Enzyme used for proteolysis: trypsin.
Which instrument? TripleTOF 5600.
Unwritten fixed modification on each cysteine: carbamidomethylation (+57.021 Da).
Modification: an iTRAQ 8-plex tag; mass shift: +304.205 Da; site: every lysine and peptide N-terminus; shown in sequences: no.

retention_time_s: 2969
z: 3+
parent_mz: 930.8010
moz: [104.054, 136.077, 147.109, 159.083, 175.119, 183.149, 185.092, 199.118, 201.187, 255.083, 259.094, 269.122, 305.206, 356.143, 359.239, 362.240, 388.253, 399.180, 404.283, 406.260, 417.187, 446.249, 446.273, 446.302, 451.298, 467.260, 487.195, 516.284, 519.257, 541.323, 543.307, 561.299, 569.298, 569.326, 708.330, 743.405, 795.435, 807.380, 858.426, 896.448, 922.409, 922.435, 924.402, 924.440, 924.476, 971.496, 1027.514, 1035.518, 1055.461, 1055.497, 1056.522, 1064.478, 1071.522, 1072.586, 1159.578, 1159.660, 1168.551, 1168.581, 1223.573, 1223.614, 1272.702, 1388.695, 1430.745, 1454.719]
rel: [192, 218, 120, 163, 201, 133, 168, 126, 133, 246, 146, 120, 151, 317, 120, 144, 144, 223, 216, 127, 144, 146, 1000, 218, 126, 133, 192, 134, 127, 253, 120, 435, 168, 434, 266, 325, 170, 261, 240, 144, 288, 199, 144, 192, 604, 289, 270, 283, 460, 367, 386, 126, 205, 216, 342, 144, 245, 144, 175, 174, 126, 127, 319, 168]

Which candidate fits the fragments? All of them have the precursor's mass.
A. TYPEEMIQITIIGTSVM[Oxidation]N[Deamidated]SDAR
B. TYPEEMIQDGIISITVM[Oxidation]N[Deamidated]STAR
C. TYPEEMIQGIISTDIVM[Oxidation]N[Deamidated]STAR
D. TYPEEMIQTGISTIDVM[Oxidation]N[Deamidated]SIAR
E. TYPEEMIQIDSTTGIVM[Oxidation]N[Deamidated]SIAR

D, peptide TYPEEMIQTGISTIDVM[Oxidation]N[Deamidated]SIAR. Ion types: b and y; matched: 6 for A, 6 for B, 6 for C, 14 for D and 10 for E.

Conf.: confident, 99%
Peak labels: y4 = 446.273; b5 = 924.476; y5 = 561.299; b2 = 569.326; b6 = 1055.497; y7-CH4SO = 743.405; y14-CH4SO = 1430.745; internal PEE = 356.143; y9 = 1035.518; a6 = 1027.514; y6 = 708.330; a2 = 541.323; Imm-Y = 136.077; y1 = 175.119; y8 = 922.435; Imm-M = 104.054; y11 = 1223.614; b10 = 1454.719; b7 = 1168.581; b1 = 406.260; y3 = 359.239